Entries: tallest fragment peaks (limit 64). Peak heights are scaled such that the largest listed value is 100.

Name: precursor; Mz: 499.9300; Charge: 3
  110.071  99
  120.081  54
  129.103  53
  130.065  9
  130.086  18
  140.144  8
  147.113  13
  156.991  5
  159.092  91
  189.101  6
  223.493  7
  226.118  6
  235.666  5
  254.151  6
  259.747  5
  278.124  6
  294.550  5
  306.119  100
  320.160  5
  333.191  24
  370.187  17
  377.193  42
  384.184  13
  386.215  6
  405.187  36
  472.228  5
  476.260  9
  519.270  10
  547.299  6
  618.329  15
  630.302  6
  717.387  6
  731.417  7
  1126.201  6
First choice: (-17.03)-QGHVPGAHLVWWK
Estimated probability: 0.99
Could also be: -
Modified residues: cyclisation to pyroglutamate on the N-terminus; Elemental formula: C73H100N20O15; Monoisotopic mass: 1496.7677 Da; Matched intensity: 77%; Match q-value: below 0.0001; Protein: Sulfurtransferase (NVIE_000340, A0A060HM05); Position in protein: 63-75; Measured neutral mass: 1496.768 Da
Annotated peaks: 110.07 imm. H, 129.10 y1-H2O, 130.09 y1-NH3, 147.11 y1, 159.09 imm. W, 226.12 int PGA, 254.15 int VPG, 278.12 a3, 306.12 b3, 333.19 y2, 377.19 a4, 384.18 b8^2, 405.19 b4, 476.26 int PGAHL, 519.27 y3, 547.30 y9^2, 630.30 b7, 731.42 y5

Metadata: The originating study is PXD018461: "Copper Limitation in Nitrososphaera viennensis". Source organism: Nitrososphaera viennensis EN76. Conditions of this sample: strain: EN76; material: cells; treatment: copper limitation (TETA chelator); time: 13 days; extract: TRIzol protein extract. Digestion: trypsin. Instrument = Q Exactive Plus. Fragment m/z values are singly charged equivalents where a charge could be assigned, and as recorded otherwise.